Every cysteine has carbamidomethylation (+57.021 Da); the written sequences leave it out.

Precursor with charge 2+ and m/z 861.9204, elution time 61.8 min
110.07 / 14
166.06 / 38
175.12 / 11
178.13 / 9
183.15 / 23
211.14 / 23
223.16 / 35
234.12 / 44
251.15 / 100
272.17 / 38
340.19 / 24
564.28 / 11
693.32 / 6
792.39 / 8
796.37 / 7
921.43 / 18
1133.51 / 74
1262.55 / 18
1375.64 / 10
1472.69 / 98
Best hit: LHPLEPDEVEYEPR (99%)
Mods: none
Molecular formula: C77H115N19O26
Error: +0.1 ppm
Explained intensity: 85%
Bonds covered: 10 of 13
Order taken from the database: L1-H2, P6-D7, Y11-E12
Peak identities:
b2+	251.15
y12+	1472.69
y9+	1133.51
y2+	272.17
a2+	223.16
internal PLE	340.19
internal PL-CO	183.15
internal PL	211.14
y10+	1262.55
y7+	921.43
immonium H	110.07
y4+	564.28
y1+	175.12
y11+	1375.64
y6+	792.39
y13-H2O++	796.37
y5+	693.32

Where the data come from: The sample comes from Homo sapiens. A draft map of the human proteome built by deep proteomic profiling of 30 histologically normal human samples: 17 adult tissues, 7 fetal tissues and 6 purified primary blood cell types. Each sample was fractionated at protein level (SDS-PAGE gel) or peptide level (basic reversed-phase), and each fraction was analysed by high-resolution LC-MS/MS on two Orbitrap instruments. Fragmentation mode: HCD.